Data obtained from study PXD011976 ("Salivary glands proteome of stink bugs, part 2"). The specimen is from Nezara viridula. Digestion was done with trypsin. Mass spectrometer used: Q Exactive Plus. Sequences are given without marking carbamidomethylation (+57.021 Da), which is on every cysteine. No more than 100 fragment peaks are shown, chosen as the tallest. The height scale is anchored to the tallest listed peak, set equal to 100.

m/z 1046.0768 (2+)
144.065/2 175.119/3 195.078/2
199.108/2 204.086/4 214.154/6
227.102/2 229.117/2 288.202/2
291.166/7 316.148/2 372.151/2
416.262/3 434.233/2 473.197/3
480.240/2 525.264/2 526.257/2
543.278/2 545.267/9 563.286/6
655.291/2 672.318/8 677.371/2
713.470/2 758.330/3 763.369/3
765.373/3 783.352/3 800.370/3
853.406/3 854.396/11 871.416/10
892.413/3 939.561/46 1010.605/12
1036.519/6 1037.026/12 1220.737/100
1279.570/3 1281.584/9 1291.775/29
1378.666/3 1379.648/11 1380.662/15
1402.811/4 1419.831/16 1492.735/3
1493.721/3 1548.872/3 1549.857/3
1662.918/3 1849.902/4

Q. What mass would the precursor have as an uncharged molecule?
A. It comes to 2090.139 Da, via (m/z − 1.00728) × 2.

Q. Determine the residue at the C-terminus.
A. It is arginine (R).

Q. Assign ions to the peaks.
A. 175.119 y1, 288.202 y2, 416.262 y3, 713.470 y6, 939.561 y8, 1010.605 y9, 1220.737 y11, 1291.775 y12, 1419.831 y13, 1548.872 y14, 1662.918 y15, 229.117 b2, 543.278 b5, 672.318 b6, 871.416 b8, 1402.811 y13-NH3, 525.264 b5-H2O, 655.291 b6-NH3, 783.352 b7-NH3, 853.406 b8-H2O, 854.396 b8-NH3, 199.108 internal PE-CO, 227.102 internal PE, 316.148 internal DVT, 372.151 internal NEQ, 473.197 internal TNEQ

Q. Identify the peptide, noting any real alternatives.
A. LDVTNEQAPLAPELALQIR
Probability correct: 99%

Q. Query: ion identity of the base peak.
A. You are looking at y11 at m/z 1220.737, which corresponds to the last 11 residues (PLAPELALQIR), charge 1+.